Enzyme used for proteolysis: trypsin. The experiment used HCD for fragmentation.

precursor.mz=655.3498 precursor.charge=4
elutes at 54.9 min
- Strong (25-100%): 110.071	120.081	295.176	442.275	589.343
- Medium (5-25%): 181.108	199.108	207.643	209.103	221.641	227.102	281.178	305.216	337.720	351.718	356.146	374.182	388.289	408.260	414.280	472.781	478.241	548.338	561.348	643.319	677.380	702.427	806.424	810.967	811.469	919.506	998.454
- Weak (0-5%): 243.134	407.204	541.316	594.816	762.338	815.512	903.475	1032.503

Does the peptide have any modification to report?
Yes, the following: a TMTpro tag on the N-terminus and a TMTpro tag on K8.

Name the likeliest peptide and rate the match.
#1 [+304.2071]-HFLLEEDK[+304.2071]PEEPTAHAF (confidence 0.99)

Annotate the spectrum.
F immonium at 120.08, b1 at 442.28, H immonium at 110.07, b2^2 at 295.18, b2 at 589.34, b3^2 at 351.72, b1^2 at 221.64, int AH at 209.10, b3 at 702.43, whole tag at 305.22, y3 at 374.18, a1 at 414.28, int PEE at 356.15, y6 at 643.32, b8^2 iso1 at 811.47, b8^2 at 810.97, int PE at 227.10, int AH-CO at 181.11, b4^2 at 408.26, y9 at 998.45, int EEDK[+304.2071] at 806.42, int EDK[+304.2071] at 677.38, b5^2 at 472.78, int DK[+304.2071] at 548.34, a2 at 561.35, int PT at 199.11, int PTAHA at 478.24, b4 at 815.51, b7^2 at 594.82, int PTAH at 407.20, int LE at 243.13